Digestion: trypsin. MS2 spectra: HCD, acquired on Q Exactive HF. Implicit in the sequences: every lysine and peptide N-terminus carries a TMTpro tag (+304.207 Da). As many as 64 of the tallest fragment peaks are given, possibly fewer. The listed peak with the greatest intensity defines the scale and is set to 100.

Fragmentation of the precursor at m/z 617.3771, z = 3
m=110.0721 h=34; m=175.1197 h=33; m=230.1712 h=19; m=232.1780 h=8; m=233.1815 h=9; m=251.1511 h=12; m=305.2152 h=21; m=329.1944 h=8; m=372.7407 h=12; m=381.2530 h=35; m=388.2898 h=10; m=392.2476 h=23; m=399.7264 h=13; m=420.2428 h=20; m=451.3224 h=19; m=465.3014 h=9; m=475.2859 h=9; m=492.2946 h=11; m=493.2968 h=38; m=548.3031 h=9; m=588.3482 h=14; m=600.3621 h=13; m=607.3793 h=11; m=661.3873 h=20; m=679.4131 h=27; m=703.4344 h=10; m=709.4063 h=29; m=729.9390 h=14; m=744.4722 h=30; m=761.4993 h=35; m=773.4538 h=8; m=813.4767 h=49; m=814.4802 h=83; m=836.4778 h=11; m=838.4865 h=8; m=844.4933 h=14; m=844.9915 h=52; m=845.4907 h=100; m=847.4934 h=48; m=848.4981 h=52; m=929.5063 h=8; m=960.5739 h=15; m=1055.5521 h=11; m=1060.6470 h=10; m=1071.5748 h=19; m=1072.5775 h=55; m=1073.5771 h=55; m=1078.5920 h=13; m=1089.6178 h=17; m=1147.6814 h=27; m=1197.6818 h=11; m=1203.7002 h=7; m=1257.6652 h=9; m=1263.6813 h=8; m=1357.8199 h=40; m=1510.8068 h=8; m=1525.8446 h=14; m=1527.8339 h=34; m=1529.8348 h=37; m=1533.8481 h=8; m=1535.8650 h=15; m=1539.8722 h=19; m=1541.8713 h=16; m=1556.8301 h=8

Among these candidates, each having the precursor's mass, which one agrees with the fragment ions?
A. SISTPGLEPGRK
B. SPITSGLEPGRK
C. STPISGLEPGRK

The answer is C, STPISGLEPGRK. How many b and y ions match? 9 for A, 11 for B and 14 for C.

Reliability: almost certain
Peak assignments: intact tag = 305.2152; y4-NH3++ = 372.7407; y4++ = 381.2530; b1 = 392.2476; y1 = 451.3224; a2 = 465.3014; b2-H2O = 475.2859; b2 = 493.2968; y10++ = 679.4131; b4 = 703.4344; y11++ = 729.9390; y4-NH3 = 744.4722; y4 = 761.4993; b6 = 847.4934; b7 = 960.5739; y7 = 1060.6470; b8 = 1089.6178; y8 = 1147.6814; y10 = 1357.8199